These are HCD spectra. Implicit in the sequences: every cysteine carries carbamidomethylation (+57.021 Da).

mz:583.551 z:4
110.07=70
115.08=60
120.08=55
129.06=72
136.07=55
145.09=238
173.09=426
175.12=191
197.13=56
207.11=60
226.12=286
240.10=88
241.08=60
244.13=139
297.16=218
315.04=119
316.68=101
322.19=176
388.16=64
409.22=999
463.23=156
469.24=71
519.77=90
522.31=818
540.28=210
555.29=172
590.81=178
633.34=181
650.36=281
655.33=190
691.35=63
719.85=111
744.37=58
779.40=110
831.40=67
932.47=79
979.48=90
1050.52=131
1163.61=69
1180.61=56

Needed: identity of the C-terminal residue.
Arginine, i.e. R.

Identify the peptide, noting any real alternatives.
TAAPQALQSYHLAAEEQLSFR
Match confidence: almost certain, 99%

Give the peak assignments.
409.22  y3
522.31  y4
173.09  b2
226.12  b3-H2O
650.36  y5
145.09  a2
297.16  APQ internal
540.28  b6
175.12  y1
633.34  y5-NH3
322.19  y2
244.13  b3
1050.52  y9
779.40  y6
316.68  y5-H2O 2+
979.48  y8
469.24  b5
110.07  immonium H
1163.61  y10
831.40  y14-NH3 2+
388.16  SYH internal
136.07  immonium Y
120.08  immonium F

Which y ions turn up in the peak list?
y1, y2, y3, y4, y5, y6, y8, y9 and y10.